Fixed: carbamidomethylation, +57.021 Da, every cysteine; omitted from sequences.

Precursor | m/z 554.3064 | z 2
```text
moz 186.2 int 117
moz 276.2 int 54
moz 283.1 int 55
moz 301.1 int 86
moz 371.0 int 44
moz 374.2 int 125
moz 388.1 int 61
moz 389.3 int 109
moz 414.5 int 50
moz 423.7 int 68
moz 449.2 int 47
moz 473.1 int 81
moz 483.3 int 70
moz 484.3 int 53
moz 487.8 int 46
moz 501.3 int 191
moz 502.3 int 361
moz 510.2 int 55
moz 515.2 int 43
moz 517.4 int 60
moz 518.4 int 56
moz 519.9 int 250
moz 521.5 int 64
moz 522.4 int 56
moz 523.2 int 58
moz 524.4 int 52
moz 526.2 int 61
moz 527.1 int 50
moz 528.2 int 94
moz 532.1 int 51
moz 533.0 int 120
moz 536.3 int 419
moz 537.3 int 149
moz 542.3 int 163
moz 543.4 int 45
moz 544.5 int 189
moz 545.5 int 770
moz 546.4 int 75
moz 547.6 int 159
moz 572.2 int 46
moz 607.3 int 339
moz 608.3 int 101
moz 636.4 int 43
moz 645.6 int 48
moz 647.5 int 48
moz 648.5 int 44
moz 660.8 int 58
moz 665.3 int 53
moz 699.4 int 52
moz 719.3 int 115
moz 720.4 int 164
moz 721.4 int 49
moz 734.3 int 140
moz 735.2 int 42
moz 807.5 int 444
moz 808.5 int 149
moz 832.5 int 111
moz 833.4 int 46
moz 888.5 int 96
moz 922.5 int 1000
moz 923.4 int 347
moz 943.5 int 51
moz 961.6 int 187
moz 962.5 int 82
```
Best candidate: GKDSIAFLEK
Certainty: near certain, 99%
Could also be: none found
Modified residues: none; Formula: C50H82N12O16; Theoretical neutral mass: 1106.5972 Da; Error: +1.0 ppm; Share of listed intensity explained: 62%; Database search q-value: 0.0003; Protein: Aminomethyltransferase (KP509_22G062500, A0A8T2S6V1); Order not shown by the fragments: G1-K2
Annotation: 276.2 y2+, 389.3 y3+, 536.3 y4+, 607.3 y5+, 720.4 y6+, 807.5 y7+, 922.5 y8+, 186.2 b2+, 301.1 b3+, 388.1 b4+, 501.3 b5+, 719.3 b7+, 832.5 b8+, 961.6 b9+, 283.1 b3-H2O+, 483.3 b5-H2O+, 943.5 b9-H2O+, 545.5 parent-H2O++, 537.3 y4+ M+1, 608.3 y5+ M+1, 721.4 y6+ M+1, 808.5 y7+ M+1, 833.4 b8+ M+1, 923.4 y8+ M+1, 962.5 b9+ M+1

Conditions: The analysed material came from Ceratopteris richardii. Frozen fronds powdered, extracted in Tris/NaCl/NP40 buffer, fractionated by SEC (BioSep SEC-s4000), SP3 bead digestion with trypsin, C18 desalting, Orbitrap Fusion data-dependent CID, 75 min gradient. Conditions of this sample: run type: fraction series; material: frond extract; extract: native extract, size exclusion chromatography. The protease used was trypsin. Instrument for these spectra: Orbitrap Fusion. Fragments were measured at unit resolution, so match them within 0.5 m/z.